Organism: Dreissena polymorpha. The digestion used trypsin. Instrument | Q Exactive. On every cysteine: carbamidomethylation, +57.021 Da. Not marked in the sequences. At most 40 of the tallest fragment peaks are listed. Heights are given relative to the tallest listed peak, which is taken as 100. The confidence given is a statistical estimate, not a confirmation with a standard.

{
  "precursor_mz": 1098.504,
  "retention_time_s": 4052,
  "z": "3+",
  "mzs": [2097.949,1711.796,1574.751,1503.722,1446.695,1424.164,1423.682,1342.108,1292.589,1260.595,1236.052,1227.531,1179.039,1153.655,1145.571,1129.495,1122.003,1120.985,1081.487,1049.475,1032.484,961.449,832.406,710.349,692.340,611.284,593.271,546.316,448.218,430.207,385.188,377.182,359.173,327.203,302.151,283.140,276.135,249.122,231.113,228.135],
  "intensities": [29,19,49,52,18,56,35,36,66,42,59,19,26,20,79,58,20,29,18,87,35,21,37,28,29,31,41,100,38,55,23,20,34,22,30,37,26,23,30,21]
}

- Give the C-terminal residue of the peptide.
  Lysine [K].

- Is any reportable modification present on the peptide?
  No modifications to list.

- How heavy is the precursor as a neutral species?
  Subtract 1.00728 from the m/z and multiply the result by 3: 3292.490 Da.

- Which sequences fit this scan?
  GAFTAYVINVCPECHAGSVDLAENGDGRWK, high

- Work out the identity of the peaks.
  int. IN at 228.135 | int. FT-H2O at 231.113 | int. FT at 249.122 | b(3) at 276.135 | int. VIN at 327.203 | b(4)-H2O at 359.173 | b(4) at 377.182 | b(5)-H2O at 430.207 | b(5) at 448.218 | y(4) at 546.316 | b(6)-H2O at 593.271 | b(6) at 611.284 | b(7)-H2O at 692.340 | b(7) at 710.349 | y(7) at 832.406 | y(8) at 961.449 | y(9) at 1032.484 | y(19)^2 at 1049.475 | y(20)-NH3^2 at 1120.985 | y(20)^2 at 1129.495 | y(10) at 1145.571 | y(21)^2 at 1179.039 | y(22)-NH3^2 at 1227.531 | y(22)^2 at 1236.052 | y(11) at 1260.595 | y(23)^2 at 1292.589 | y(24)^2 at 1342.108 | y(13) at 1446.695 | y(14) at 1503.722 | y(15) at 1574.751 | y(16) at 1711.796 | y(19) at 2097.949

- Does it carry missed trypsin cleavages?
  Cleavage did not occur after R28; the total is 1.

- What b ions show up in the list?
  b3, b4, b5, b6 and b7.